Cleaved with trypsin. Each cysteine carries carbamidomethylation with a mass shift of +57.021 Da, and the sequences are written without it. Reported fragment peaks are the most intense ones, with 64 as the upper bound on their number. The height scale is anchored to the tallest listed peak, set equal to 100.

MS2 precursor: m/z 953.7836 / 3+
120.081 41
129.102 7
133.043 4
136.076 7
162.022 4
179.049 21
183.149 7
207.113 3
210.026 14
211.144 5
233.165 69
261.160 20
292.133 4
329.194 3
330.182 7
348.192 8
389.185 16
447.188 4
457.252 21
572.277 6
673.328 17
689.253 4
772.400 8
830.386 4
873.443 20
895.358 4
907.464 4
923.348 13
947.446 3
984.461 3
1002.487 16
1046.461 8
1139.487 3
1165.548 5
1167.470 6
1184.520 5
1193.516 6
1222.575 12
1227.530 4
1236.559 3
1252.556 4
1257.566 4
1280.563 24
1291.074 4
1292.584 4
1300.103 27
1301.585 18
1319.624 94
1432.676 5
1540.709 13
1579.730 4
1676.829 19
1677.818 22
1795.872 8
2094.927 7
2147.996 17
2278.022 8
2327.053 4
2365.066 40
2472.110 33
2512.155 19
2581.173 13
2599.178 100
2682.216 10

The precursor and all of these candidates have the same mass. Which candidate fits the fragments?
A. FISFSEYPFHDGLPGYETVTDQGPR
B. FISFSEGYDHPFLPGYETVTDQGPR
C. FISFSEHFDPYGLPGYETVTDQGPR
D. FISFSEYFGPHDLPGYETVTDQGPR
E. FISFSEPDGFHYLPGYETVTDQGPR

Best fit: B
b and y ions that find a matching peak: 18 for A, 21 for B, 18 for C, 18 for D and 18 for E.

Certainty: 0.99
Marked peaks:
| m/z | ion |
|---|---|
| 120.081 | Imm-F |
| 136.076 | Imm-Y |
| 183.149 | int LP-CO |
| 211.144 | int LP |
| 233.165 | a2 |
| 261.160 | b2 |
| 329.194 | y3 |
| 330.182 | b3-H2O |
| 348.192 | b3 |
| 447.188 | int PGYE |
| 457.252 | y4 |
| 572.277 | y5 |
| 673.328 | y6 |
| 772.400 | y7 |
| 873.443 | y8 |
| 1002.487 | y9 |
| 1046.461 | b9 |
| 1165.548 | y10 |
| 1222.575 | y11 |
| 1257.566 | b22-NH3++ |
| 1280.563 | b11 |
| 1291.074 | y23-H2O++ |
| 1300.103 | y23++ |
| 1319.624 | y12 |
| 1540.709 | b13 |
| 1676.829 | y15 |
| 1795.872 | y16-H2O |
| 2278.022 | y20 |
| 2365.066 | y21 |
| 2512.155 | y22 |
| 2581.173 | y23-H2O |
| 2599.178 | y23 |